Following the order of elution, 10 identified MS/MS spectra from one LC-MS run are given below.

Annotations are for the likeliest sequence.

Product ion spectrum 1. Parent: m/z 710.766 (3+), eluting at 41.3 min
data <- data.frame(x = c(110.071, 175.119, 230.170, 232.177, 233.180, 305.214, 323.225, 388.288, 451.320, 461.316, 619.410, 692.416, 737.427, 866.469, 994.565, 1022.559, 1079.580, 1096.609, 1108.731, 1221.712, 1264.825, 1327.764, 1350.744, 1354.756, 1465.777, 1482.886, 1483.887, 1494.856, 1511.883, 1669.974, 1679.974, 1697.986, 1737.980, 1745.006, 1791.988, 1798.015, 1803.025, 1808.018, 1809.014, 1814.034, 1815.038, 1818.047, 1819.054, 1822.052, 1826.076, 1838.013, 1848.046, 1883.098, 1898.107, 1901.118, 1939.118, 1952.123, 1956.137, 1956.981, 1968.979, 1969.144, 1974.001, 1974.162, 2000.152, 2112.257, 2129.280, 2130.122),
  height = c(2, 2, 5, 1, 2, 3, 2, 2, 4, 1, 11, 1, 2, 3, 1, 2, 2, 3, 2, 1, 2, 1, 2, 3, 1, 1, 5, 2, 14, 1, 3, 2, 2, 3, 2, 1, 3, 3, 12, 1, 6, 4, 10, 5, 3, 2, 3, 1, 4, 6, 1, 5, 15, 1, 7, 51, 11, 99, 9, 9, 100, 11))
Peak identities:
305.214,cleaved tag
451.320,y1
461.316,b1
619.410,y3
737.427,b3
866.469,b4
994.565,a6
1022.559,b6
1079.580,b7
1108.731,y5
1264.825,y7
1483.887,a8
1494.856,b8-17
1511.883,b8
1669.974,y10
1679.974,b10
Interpretation: (tmtpro)-RFEEGVGK(tmtpro)PAK(tmtpro) (prob. 90%)

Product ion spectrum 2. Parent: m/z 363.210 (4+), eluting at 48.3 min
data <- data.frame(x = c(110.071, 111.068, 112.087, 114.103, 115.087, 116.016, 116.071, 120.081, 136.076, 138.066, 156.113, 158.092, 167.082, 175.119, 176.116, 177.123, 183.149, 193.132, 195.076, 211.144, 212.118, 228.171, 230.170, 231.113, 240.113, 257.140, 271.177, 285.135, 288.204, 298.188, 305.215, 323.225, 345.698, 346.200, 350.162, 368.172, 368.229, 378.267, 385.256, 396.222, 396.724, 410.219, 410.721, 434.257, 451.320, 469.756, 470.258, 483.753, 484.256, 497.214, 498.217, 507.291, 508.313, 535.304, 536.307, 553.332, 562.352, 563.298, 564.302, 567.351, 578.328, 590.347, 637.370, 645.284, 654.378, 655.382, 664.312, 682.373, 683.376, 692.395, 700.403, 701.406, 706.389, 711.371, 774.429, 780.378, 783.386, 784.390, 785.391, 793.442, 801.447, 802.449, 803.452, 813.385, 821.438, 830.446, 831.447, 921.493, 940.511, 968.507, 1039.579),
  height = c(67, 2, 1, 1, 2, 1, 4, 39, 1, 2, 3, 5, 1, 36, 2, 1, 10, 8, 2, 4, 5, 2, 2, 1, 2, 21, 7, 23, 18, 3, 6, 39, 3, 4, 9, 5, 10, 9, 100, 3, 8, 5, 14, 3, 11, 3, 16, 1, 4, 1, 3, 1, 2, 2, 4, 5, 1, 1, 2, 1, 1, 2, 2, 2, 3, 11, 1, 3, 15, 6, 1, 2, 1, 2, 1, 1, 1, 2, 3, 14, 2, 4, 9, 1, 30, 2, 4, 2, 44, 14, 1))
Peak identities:
110.071,immonium H
112.087,immonium R-17
120.081,immonium F
158.092,y1-17
175.119,y1
183.149,int. PL-28
193.132,y3^2+
211.144,int. PL
271.177,y2-17
288.204,y2
305.215,cleaved tag
345.698,b3^2+
368.229,y3-17
385.256,y3
410.219,b4^2+
483.753,b5^2+
Interpretation: (tmtpro)-HFTEFVPLR (prob. 98%)

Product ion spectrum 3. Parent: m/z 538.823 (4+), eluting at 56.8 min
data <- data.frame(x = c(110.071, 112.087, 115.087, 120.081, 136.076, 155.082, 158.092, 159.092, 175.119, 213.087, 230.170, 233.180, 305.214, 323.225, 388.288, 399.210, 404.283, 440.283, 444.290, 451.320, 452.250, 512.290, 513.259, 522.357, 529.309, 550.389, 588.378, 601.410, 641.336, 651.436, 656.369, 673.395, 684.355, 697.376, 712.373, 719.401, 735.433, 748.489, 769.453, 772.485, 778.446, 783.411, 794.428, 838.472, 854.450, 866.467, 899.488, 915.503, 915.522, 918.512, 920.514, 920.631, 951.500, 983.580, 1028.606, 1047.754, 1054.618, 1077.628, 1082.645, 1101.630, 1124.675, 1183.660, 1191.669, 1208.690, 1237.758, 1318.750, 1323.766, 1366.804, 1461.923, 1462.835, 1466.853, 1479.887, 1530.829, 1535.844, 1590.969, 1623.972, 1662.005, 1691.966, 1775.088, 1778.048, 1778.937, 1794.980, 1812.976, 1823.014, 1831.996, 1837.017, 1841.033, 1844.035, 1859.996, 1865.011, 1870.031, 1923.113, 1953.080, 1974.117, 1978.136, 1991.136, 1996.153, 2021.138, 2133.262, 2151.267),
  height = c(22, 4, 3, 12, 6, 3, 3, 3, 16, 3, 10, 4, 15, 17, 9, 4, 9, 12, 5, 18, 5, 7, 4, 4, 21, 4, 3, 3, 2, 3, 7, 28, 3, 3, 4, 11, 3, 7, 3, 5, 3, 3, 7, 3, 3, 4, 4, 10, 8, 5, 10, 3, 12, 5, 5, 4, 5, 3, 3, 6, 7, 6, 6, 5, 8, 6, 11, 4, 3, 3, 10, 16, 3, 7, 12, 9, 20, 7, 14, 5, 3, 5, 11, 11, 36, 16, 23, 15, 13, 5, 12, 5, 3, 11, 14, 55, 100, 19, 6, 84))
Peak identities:
112.087,immonium R-17
136.076,immonium Y
158.092,y1-17
175.119,y1
305.214,cleaved tag
529.309,y5
656.369,b3-17
673.395,b3
769.453,b4-17
915.522,b5
1028.606,b6
1124.675,y7
1191.669,b7
1237.758,y8
1366.804,y9
1479.887,y10
1623.972,b8
1691.966,y12
1778.048,b10
Interpretation: (tmtpro)-RPDLEIYK(tmtpro)PGLSR (prob. 99%)

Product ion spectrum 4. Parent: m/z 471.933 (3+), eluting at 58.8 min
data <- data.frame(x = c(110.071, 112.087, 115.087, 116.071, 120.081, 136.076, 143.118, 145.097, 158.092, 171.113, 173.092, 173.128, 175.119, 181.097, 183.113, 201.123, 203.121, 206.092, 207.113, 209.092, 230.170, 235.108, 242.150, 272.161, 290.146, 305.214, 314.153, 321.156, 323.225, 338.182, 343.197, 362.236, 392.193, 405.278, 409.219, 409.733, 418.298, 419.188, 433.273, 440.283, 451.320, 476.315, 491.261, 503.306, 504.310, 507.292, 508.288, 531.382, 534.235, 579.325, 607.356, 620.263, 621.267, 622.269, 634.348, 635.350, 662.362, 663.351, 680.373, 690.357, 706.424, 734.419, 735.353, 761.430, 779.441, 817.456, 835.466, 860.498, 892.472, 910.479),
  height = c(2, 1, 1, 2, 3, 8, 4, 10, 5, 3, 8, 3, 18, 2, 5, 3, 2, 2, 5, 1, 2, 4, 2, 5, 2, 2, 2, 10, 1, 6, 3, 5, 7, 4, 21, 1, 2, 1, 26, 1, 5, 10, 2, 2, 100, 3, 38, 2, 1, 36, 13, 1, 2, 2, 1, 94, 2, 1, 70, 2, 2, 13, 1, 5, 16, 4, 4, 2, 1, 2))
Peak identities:
112.087,immonium R-17
136.076,immonium Y
143.118,int. AV-28
145.097,int. TA-28
158.092,y1-17
171.113,int. AV
173.092,int. TA
173.128,int. VT-28
175.119,y1
183.113,int. VT-18
201.123,int. VT
207.113,int. AY-28
235.108,int. AY
242.150,int. AVA
272.161,int. VTA
305.214,cleaved tag
321.156,y2-17
338.182,y2
343.197,int. TAVA
362.236,b1
392.193,y3-17
405.278,a2
409.219,y3
433.273,b2
476.315,a3
491.261,y9^2+
504.310,b3
508.288,y4
579.325,y5
607.356,a4
635.350,b4
662.362,y6-18
663.351,y6-17
680.373,y6
706.424,a5
734.419,b5
761.430,y7-18
779.441,y7
817.456,b6-18
835.466,b6
892.472,y8-18
910.479,y8
Interpretation: (tmtpro)-GAAMVTAVAYR (prob. 99%)

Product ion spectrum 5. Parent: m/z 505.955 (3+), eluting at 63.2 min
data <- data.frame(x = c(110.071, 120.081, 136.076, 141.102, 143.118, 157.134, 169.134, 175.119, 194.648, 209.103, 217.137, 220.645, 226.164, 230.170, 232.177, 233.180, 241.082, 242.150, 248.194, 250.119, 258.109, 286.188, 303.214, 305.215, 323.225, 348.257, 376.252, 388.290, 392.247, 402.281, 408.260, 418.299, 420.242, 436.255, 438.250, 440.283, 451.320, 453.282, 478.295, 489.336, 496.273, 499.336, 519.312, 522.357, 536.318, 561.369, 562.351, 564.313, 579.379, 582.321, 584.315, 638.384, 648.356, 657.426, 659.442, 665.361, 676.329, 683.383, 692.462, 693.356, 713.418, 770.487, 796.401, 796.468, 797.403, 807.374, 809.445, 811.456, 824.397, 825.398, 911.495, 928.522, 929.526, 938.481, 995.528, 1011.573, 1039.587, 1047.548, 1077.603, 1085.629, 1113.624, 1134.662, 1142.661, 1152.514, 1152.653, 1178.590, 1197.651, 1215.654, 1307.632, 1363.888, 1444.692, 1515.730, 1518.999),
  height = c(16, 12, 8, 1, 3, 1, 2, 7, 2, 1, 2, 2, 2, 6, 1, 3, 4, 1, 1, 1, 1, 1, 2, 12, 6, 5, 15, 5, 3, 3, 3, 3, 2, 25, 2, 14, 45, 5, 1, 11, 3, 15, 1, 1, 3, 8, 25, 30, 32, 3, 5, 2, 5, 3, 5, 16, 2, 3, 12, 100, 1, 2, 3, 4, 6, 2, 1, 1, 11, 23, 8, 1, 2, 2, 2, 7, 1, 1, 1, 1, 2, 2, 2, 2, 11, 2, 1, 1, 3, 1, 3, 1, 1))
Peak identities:
226.164,y1^2+
242.150,int. LQ
258.109,int. QE
305.215,cleaved tag
408.260,a1
436.255,b1
451.320,y1
536.318,a2
561.369,y2-18
562.351,y2-17
564.313,b2
579.379,y2
665.361,a3
676.329,b3-17
692.462,y3
693.356,b3
796.401,a4
807.374,b4-17
824.397,b4
Interpretation: (tmtpro)-MQEMLQK(tmtpro) (prob. 98%)

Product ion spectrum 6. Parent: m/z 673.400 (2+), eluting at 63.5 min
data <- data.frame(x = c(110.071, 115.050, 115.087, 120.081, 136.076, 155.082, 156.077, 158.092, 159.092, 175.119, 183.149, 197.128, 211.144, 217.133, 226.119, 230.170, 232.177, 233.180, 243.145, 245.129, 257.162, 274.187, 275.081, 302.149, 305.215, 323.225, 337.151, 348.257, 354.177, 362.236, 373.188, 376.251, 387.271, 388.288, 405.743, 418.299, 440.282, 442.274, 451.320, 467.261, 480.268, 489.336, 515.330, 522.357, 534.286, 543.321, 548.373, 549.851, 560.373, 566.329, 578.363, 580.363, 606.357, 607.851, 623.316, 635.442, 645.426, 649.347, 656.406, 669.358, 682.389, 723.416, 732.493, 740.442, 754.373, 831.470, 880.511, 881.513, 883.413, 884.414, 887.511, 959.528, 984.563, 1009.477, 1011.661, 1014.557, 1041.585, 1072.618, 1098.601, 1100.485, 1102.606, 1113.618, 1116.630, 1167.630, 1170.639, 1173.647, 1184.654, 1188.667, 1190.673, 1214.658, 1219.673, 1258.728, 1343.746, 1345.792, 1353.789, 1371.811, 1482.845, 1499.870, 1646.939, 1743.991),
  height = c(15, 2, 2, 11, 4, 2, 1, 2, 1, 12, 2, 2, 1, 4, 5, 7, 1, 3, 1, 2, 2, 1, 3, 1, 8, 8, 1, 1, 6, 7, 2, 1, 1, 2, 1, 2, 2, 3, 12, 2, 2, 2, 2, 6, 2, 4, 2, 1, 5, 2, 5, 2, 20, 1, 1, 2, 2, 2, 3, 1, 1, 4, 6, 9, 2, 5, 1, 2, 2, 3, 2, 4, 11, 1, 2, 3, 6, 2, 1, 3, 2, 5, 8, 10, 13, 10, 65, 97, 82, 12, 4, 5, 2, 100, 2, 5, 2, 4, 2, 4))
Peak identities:
120.081,immonium F
158.092,y1-17
175.119,y1
257.162,y2-17
274.187,y2
305.215,cleaved tag
362.236,b1
387.271,y3
515.330,y4
578.363,a3
606.357,b3
723.416,y6-17
740.442,y6
831.470,b5
887.511,y7
959.528,b6
984.563,y8
1072.618,b7
1345.792,parent
Interpretation: (tmtpro)-GPFPQQLVR (prob. 90%)

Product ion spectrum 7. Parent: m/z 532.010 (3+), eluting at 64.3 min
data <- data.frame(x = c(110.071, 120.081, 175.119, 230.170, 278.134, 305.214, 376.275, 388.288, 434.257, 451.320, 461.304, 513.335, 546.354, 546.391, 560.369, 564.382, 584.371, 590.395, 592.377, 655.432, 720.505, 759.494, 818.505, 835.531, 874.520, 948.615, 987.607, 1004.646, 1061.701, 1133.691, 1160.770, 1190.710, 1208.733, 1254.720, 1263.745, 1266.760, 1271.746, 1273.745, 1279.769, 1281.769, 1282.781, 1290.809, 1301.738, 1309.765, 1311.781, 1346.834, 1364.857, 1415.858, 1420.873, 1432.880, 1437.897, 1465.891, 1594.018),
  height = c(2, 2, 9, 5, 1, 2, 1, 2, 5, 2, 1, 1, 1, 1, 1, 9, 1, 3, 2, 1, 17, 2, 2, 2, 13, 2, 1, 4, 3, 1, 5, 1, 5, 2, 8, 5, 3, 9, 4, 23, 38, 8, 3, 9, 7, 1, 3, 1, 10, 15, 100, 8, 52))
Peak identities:
175.119,y1
305.214,cleaved tag
434.257,b1
590.395,y2-17
720.505,y3
759.494,b4
818.505,y4-17
835.531,y4
874.520,b5
948.615,y5
987.607,b6
1061.701,y6
1160.770,y7
1594.018,parent
Interpretation: (tmtpro)-EVLLDIK(tmtpro)R (prob. 99%)

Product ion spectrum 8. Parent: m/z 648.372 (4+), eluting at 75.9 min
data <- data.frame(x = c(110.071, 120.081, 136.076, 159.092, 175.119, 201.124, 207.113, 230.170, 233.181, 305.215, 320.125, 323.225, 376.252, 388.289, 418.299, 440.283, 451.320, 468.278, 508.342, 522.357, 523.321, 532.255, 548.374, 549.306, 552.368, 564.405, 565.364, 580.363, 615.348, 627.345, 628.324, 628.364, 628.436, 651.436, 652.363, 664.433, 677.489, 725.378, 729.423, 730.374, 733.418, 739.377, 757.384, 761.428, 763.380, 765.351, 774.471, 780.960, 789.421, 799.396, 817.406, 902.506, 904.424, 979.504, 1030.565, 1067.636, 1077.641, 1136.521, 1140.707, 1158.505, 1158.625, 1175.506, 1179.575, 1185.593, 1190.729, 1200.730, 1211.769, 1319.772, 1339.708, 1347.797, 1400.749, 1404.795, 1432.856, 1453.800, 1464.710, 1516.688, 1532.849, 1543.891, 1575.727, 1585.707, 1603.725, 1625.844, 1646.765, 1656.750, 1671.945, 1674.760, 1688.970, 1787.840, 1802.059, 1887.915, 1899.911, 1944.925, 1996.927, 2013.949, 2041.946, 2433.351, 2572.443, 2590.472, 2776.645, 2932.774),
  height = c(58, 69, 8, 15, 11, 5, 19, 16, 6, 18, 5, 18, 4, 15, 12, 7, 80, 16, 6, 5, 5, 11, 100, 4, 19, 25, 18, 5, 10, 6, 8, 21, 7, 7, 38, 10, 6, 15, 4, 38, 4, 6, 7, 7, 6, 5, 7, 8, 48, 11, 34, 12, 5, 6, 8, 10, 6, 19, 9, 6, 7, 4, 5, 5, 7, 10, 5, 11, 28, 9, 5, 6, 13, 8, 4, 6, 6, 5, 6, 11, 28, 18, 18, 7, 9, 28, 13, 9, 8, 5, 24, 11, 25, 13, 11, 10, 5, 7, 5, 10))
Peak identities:
110.071,immonium H
120.081,immonium F
175.119,y1
305.215,cleaved tag
376.252,b1
523.321,b2
532.255,y4
652.363,b3
761.428,a4
780.960,y10^2+
789.421,b4
902.506,b5
1030.565,b6
1077.641,y6
1158.625,b7
1190.729,y7
1319.772,y8
1400.749,b9
1432.856,y9
1543.891,y10-17
1671.945,y11-17
1688.970,y11
1802.059,y12
2590.472,parent
Interpretation: (tmtpro)-AFEHLQQLELIK(tmtpro)PMER (prob. 99%)

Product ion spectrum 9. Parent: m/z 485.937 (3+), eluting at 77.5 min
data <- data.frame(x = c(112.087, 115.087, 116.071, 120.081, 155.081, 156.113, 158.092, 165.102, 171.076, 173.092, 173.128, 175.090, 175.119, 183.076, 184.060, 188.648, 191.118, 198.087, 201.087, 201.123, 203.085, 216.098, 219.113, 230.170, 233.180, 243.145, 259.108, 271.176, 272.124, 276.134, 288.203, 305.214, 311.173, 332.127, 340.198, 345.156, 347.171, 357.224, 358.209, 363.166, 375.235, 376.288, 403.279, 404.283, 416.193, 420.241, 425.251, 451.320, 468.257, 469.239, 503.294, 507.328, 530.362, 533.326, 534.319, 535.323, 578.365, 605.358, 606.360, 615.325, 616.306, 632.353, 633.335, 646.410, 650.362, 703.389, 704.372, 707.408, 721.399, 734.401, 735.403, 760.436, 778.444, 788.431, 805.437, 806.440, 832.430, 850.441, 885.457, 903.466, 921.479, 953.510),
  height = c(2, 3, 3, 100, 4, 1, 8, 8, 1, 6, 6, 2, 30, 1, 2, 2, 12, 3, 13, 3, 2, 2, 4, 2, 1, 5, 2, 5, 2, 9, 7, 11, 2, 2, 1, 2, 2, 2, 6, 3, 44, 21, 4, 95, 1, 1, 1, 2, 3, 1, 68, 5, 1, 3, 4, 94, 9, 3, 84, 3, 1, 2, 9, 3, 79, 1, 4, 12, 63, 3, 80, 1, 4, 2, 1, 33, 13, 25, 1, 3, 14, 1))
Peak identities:
112.087,immonium R-17
120.081,immonium F
158.092,y1-17
173.092,int. AE-28
173.128,int. SL-28
175.090,int. MA-28
175.119,y1
183.076,int. AE-18
191.118,int. AF-28
198.087,int. QS-18
201.087,int. AE
201.123,int. SL
203.085,int. MA
216.098,int. QS
219.113,int. AF
243.145,y4-18^2+
271.176,y2-17
272.124,int. AEA
276.134,int. FQ
288.203,y2
305.214,cleaved tag
332.127,int. MAE
345.156,int. FQS-18
347.171,int. AFQ
357.224,y3-18
358.209,y3-17
363.166,int. FQS
375.235,y3
376.288,a1
404.283,b1
503.294,y4
507.328,a2
535.323,b2
578.365,a3
606.360,b3
632.353,y5-18
633.335,y5-17
650.362,y5
703.389,y6-18
704.372,y6-17
707.408,a4
721.399,y6
735.403,b4
778.444,a5
788.431,b5-18
806.440,b5
832.430,y7-18
850.441,y7
903.466,y8-18
921.479,y8
953.510,b6
Interpretation: (tmtpro)-VMAEAFQSLR (prob. 99%)

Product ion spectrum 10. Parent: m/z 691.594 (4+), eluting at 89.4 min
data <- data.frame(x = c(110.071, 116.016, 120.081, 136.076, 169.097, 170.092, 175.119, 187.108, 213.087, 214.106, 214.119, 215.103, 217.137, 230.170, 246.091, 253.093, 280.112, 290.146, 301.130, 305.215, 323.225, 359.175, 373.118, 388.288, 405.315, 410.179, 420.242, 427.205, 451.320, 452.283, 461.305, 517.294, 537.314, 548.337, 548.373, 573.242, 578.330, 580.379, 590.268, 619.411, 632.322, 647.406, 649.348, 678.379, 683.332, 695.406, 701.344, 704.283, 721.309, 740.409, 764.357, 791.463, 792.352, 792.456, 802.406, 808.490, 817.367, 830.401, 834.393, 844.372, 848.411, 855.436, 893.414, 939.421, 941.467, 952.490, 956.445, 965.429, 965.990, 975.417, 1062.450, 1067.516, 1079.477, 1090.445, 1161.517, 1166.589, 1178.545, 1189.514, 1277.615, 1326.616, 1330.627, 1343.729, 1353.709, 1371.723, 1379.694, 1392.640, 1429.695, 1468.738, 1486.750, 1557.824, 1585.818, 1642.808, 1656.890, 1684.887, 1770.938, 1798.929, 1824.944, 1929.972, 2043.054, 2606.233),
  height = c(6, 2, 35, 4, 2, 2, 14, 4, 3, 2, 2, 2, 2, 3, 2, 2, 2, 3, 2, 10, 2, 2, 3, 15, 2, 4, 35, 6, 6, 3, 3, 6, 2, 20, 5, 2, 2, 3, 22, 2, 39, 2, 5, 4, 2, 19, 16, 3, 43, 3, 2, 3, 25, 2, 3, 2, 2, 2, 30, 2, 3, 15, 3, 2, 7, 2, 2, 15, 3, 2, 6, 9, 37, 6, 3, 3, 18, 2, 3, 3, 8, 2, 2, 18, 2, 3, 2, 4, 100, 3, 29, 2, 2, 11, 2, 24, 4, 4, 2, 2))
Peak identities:
110.071,immonium H
120.081,immonium F
136.076,immonium Y
175.119,y1
187.108,int. DV-28
213.087,int. PD
214.106,y3^2+
214.119,int. VN
215.103,int. DV
246.091,int. NM
253.093,int. HD
290.146,y2
301.130,int. YH
305.215,cleaved tag
359.175,int. NML
373.118,int. PDC(cam)
410.179,y3-17
420.242,b1
427.205,y3
517.294,b2
548.337,int. K(tmtpro)D
573.242,y4-17
580.379,int. FK(tmtpro)
590.268,y4
632.322,b3
647.406,int. K(tmtpro)DV
695.406,int. FK(tmtpro)D
704.283,y5-17
721.309,y5
740.409,int. C(cam)FK(tmtpro)
764.357,a4
792.352,b4
817.367,y6-17
834.393,y6
855.436,int. DC(cam)FK(tmtpro)
939.421,b5
952.490,int. PDC(cam)FK(tmtpro)
965.429,y7
1062.450,y8-17
1067.516,int. PDC(cam)FK(tmtpro)D
1079.477,y8
1161.517,y9-17
1178.545,y9
1277.615,y10
1343.729,a6
1353.709,b6-18
1371.723,b6
1392.640,y11
1468.738,b7-18
1486.750,b7
1557.824,a8
1585.818,b8
1656.890,a9
1684.887,b9
1770.938,a10
1798.929,b10
1824.944,y12
1929.972,b11
2043.054,b12
Interpretation: (tmtpro)-DPDC(cam)FK(tmtpro)DVVNMLMYHDR (prob. 99%)

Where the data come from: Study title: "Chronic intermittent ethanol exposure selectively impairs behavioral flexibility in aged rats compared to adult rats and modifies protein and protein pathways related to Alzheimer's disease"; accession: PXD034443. The sample analysed here came from Rattus norvegicus. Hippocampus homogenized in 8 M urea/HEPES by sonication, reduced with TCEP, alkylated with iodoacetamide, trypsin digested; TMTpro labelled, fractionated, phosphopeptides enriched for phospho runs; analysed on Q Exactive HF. Sample details: material: hippocampus; time: young adult (8 weeks old at start); tmt mix: ethanol gavage and water gavage rats; fraction: 10. Digestion was done with trypsin. The spectra were recorded on Q Exactive HF.